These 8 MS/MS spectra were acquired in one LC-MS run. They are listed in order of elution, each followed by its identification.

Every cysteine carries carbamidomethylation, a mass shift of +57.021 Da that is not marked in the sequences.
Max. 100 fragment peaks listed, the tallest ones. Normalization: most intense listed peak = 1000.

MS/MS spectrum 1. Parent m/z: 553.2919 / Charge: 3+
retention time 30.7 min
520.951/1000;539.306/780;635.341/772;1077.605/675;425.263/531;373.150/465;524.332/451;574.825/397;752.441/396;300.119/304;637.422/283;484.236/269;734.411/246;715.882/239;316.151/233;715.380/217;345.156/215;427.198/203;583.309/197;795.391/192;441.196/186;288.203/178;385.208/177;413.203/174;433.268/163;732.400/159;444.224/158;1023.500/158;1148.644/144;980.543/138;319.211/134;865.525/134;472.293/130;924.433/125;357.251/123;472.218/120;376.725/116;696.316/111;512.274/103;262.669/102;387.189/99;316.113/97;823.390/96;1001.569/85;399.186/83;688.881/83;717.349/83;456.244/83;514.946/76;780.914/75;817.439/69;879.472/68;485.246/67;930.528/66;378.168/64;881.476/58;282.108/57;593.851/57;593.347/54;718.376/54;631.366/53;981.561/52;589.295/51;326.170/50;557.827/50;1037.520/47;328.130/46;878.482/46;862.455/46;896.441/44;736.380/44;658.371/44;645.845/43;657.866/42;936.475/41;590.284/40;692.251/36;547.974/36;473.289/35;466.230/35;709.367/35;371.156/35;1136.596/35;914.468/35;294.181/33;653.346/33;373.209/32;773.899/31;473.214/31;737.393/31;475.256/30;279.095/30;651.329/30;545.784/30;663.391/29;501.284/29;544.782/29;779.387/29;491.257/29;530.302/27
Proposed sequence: DLDEALALVKDAQEK, very likely, 90%
Modified residues: none; Backbone bonds with an ion: 10 of 14; Residues whose order the peaks leave open: D1-L2, A12-K15
Peak labels: 715.882 y13++ isotope | 316.151 a3 | 715.380 y13++ | 583.309 b11-H2O++ | 387.189 y3-NH3 | 1001.569 y9 | 817.439 y7 | 930.528 y8 | 593.851 y11++ isotope | 593.347 y11++ | 718.376 y6 | 557.827 y10++ | 658.371 y12++ isotope | 657.866 y12++ | 590.284 y5 | 475.256 y4 | 501.284 y9++

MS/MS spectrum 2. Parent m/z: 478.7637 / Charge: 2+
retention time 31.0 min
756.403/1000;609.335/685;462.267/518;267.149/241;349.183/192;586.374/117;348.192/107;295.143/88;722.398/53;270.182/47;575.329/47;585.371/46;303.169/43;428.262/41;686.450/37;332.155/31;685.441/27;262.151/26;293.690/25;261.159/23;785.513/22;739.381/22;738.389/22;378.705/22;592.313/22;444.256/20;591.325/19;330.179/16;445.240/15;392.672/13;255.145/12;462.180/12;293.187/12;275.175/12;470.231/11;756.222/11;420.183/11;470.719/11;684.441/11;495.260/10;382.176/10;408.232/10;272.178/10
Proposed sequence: SLFFLSSR, near certain, 99%
Modified residues: none; Backbone bonds with an ion: 5 of 7; Residues whose order the peaks leave open: S1-L2, S7-R8
Peak labels: 756.403 y6 | 609.335 y5 | 462.267 y4 | 267.149 int(FF-CO) | 349.183 y3 | 348.192 b3 | 295.143 int(FF) | 332.155 y3-NH3 | 262.151 y2 | 261.159 int(LF) | 739.381 y6-NH3 | 738.389 y6-H2O | 378.705 y6++ | 592.313 y5-NH3 | 444.256 y4-H2O | 591.325 y5-H2O | 330.179 b3-H2O | 445.240 y4-NH3 | 495.260 b4

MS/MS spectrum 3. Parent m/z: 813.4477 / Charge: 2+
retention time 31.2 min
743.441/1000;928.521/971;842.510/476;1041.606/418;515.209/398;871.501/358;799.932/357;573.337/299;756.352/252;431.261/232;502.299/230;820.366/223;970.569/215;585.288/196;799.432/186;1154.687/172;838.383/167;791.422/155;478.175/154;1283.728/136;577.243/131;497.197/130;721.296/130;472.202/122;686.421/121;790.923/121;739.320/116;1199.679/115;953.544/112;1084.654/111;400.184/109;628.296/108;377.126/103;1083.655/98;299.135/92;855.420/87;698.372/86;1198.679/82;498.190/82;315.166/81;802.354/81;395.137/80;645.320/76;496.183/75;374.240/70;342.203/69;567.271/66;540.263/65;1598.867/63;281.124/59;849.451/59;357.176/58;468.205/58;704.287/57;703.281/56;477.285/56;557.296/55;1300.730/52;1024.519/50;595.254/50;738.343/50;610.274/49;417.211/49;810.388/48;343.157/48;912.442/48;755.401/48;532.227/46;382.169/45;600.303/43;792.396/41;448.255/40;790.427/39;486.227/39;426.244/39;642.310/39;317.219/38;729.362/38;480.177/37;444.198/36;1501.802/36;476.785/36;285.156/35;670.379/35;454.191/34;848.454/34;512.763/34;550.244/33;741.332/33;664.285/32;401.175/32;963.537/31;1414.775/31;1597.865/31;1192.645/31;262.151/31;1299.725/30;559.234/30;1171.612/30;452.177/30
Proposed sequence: AGDVELLGPVNLSVSR, very likely, 90%
Modified residues: none; Backbone bonds with an ion: 7 of 15; Residues whose order the peaks leave open: A1-V4, P9-L12, S13-V14, S15-R16
Peak labels: 928.521 y9 | 1041.606 y10 | 871.501 y8 | 585.288 b6 | 1154.687 y11 | 1283.728 y12 | 472.202 b5 | 698.372 b7 | 315.166 a4 | 342.203 int(VEL) | 567.271 b6-H2O | 557.296 a6 | 343.157 b4 | 755.401 b8 | 448.255 y4 | 670.379 a7 | 454.191 b5-H2O | 262.151 y2
Likely co-fragmented peptide: CSFTVSGVPSNTDLQVGLAAGGGLK [z=3] - 317.219 y3 | 374.240 y4 | 395.137 b3 | 431.261 y5 | 496.183 b4 | 502.299 y6 | 573.337 y7 | 595.254 b5 | 686.421 y8 | 743.441 y9 | 842.510 y10 | 970.569 y11 | 1083.655 y12 | 1198.679 y13 | 1299.725 y14 | 1597.865 y17

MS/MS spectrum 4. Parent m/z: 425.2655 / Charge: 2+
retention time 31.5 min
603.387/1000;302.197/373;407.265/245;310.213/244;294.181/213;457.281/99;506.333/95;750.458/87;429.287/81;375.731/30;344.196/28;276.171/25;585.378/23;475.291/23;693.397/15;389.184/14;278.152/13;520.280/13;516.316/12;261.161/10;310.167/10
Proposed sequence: VFPVLFK, near certain, 99%
Modified residues: none; Backbone bonds with an ion: 5 of 6; Residues whose order the peaks leave open: F6-K7
Peak labels: 603.387 y5 | 302.197 y5++ | 407.265 y3 | 310.213 int(PVL) | 294.181 y2 | 457.281 int(FPVL) | 506.333 y4 | 750.458 y6 | 375.731 y6++ | 344.196 b3 | 276.171 y2-H2O | 261.161 int(LF)

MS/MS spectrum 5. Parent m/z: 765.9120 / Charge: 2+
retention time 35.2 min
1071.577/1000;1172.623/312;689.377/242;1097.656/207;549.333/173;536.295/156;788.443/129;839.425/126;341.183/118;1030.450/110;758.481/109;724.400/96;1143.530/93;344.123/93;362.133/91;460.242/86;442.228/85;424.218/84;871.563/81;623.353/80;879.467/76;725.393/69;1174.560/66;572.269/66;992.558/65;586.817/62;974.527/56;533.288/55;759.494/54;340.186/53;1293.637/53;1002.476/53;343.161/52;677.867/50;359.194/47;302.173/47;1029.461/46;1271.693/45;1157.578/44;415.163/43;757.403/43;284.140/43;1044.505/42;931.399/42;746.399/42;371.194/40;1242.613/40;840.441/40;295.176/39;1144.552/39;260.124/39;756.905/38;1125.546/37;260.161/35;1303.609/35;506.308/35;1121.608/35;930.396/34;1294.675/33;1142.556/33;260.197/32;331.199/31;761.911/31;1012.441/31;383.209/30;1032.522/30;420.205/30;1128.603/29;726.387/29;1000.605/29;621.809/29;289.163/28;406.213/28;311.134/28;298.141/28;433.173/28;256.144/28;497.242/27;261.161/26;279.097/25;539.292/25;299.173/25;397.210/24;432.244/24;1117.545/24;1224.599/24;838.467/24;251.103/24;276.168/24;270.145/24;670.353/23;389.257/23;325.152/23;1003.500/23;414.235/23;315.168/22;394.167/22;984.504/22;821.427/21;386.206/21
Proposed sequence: ASTVTPWVGVIMGGR, near certain, 99%
Modified residues: none; Backbone bonds with an ion: 9 of 14; Residues whose order the peaks leave open: A1-T3, G9-V10, G13-R15
Peak labels: 1071.577 y10 | 1172.623 y11 | 689.377 y7 | 536.295 y10++ | 788.443 y8 | 341.183 b4-H2O | 460.242 b5 | 442.228 b5-H2O | 586.817 y11++ | 974.527 y9 | 533.288 y5 | 677.867 y13-H2O++ | 359.194 b4 | 302.173 int(TVT) | 1271.693 y12 | 757.403 p-NH3++ | 284.140 int(PW) | 260.124 b3 | 756.905 p-H2O++ | 331.199 a4 | 383.209 int(PWV) | 420.205 y4 | 289.163 y3 | 256.144 int(PW-CO) | 539.292 b6-H2O | 432.244 a5
Likely co-fragmented peptide: AILAHPEFIEGDYDTSFLTR [z=3] - 276.168 y2 | 506.308 b5 | 623.353 y5 | 724.400 y6 | 839.425 y7 | 992.558 b9 | 1121.608 b10

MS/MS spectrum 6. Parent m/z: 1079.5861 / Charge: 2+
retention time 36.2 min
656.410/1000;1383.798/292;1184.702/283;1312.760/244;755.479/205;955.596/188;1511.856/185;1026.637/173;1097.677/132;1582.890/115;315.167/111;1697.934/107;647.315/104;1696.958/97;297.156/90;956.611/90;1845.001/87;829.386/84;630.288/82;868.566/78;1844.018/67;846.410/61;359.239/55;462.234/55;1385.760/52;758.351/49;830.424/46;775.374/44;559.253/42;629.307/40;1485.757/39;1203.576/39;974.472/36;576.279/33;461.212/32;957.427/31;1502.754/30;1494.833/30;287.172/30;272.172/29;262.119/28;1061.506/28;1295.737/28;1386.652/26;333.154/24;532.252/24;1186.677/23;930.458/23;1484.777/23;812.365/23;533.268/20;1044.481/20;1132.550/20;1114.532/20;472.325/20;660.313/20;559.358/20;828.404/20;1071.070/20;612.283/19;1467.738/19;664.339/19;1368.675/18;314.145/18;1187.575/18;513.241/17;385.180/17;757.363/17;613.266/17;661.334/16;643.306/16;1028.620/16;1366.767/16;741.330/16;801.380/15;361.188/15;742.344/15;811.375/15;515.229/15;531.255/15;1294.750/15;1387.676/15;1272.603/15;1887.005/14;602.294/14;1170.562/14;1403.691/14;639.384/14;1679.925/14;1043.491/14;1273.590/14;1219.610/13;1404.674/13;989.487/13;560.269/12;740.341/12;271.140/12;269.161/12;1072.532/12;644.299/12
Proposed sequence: NTVFNAQAQSAASLVPSLLAR, near certain, 99%
Modified residues: none; Backbone bonds with an ion: 16 of 20; Residues whose order the peaks leave open: N1-V3, L19-R21
Peak labels: 656.410 y6 | 1383.798 y14 | 1184.702 y12 | 1312.760 y13 | 755.479 y7 | 955.596 y9 | 1511.856 y15 | 1026.637 y10 | 1097.677 y11 | 1582.890 y16 | 315.167 b3 | 647.315 b6 | 297.156 b3-H2O | 829.386 b8-NH3 | 630.288 b6-NH3 | 868.566 y8 | 1844.018 y18 | 846.410 b8 | 359.239 y3 | 462.234 b4 | 758.351 b7-NH3 | 775.374 b7 | 559.253 b5-NH3 | 629.307 b6-H2O | 1203.576 b12 | 974.472 b9 | 576.279 b5 | 461.212 int(FNAQ) | 1502.754 b15 | 1494.833 y15-NH3 | 287.172 a3 | 262.119 int(FN) | 1061.506 b10 | 1295.737 y13-NH3 | 333.154 int(FNA) | 1044.481 b10-NH3 | 1132.550 b11 | 1114.532 b11-H2O | 472.325 y4 | 559.358 y5 | 828.404 b8-H2O | 1071.070 p-NH3++ | 314.145 int(NAQ) | 385.180 int(NAQA) | 757.363 b7-H2O | 1366.767 y14-NH3 | 361.188 int(VFN) | 1294.750 y13-H2O | 1272.603 b13-H2O | 1403.691 b14 | 639.384 y6-NH3 | 1679.925 y17-NH3 | 1043.491 b10-H2O | 1273.590 b13-NH3 | 271.140 int(AQA)

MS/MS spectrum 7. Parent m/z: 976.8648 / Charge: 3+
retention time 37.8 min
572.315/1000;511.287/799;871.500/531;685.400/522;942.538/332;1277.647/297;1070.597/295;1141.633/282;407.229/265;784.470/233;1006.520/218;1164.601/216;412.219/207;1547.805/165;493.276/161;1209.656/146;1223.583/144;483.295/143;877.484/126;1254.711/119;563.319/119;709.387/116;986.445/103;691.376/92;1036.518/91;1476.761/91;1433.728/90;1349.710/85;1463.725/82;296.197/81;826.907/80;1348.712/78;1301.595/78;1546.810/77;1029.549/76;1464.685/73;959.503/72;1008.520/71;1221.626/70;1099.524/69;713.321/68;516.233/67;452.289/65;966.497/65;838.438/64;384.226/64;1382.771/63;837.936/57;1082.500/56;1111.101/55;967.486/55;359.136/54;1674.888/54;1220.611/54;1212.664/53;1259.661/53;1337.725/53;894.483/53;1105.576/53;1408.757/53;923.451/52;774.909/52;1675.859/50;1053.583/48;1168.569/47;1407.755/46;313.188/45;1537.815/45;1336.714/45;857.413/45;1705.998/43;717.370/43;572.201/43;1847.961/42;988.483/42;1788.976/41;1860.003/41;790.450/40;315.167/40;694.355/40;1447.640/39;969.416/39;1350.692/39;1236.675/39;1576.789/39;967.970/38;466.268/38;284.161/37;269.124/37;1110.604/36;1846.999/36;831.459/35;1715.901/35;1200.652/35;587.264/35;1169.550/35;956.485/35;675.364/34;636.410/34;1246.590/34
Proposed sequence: GASPVVPTPSGDSAPILQLAQASVIPTAQR, very likely, 90%
Modified residues: none; Backbone bonds with an ion: 14 of 29; Residues whose order the peaks leave open: G1-V5, P7-T8, P9-A14, P15-I16, P26-R30
Peak labels: 572.315 y5 | 511.287 b6 | 871.500 y8 | 685.400 y6 | 942.538 y9 | 1070.597 y10 | 1141.633 y11 | 784.470 y7 | 412.219 b5 | 493.276 b6-H2O | 1209.656 y24++ | 1223.583 b14 | 483.295 a6 | 1254.711 y12 | 709.387 b8 | 691.376 b8-H2O | 1433.728 b16 | 296.197 int(PVV) | 1546.810 b17 | 452.289 int(PILQ) | 384.226 y7-NH3++ | 1382.771 y13 | 1111.101 y22++ isotope | 313.188 int(QLA) | 1705.998 y16 | 284.161 int(SPV) | 1110.604 y22++ | 1200.652 y24-H2O++ | 636.410 int(PILQLA)

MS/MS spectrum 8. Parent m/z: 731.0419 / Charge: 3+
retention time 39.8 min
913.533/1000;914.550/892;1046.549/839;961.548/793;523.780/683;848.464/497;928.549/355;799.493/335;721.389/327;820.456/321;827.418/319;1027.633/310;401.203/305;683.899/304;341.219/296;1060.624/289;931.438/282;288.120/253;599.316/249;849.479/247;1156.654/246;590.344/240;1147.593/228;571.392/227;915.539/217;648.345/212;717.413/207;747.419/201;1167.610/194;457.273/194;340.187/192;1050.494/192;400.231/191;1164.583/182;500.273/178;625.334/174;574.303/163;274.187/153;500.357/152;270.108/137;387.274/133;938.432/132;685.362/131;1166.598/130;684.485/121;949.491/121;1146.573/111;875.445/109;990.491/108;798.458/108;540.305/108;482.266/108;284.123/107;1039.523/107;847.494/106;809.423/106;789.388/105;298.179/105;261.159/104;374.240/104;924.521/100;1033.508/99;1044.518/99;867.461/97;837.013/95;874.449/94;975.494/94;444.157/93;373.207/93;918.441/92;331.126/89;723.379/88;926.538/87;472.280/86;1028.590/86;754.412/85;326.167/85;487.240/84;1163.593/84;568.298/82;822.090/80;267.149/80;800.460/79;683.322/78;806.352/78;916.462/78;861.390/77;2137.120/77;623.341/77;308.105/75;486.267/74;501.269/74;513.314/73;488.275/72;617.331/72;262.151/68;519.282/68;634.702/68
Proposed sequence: NLLFCPDAITPEVMGSLSVK, very likely, 90%
Modified residues: only the fixed ones; Backbone bonds with an ion: 8 of 19; Residues whose order the peaks leave open: N1-L3, F4-A8, G15-K20
Peak labels: 1046.549 y10 | 523.780 y10++ | 721.389 y7 | 820.456 y8 | 341.219 b3 | 931.438 b8 | 590.344 y6 | 1147.593 y11 | 574.303 y11++ | 949.491 y9 | 1044.518 b9
Likely co-fragmented peptide: DLKEQGGVPLEVEDLALLVR [z=3] - 274.187 y2 | 500.357 y4 | 571.392 y5 | 827.418 b8 | 928.549 y8 | 1156.654 y10 | 1166.598 b11

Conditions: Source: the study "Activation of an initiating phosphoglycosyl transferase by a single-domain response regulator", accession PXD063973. The sample comes from Myxococcus xanthus DK 1622. The protease used was trypsin. Spectra were acquired by HCD fragmentation; the instrument was Orbitrap Exploris 480.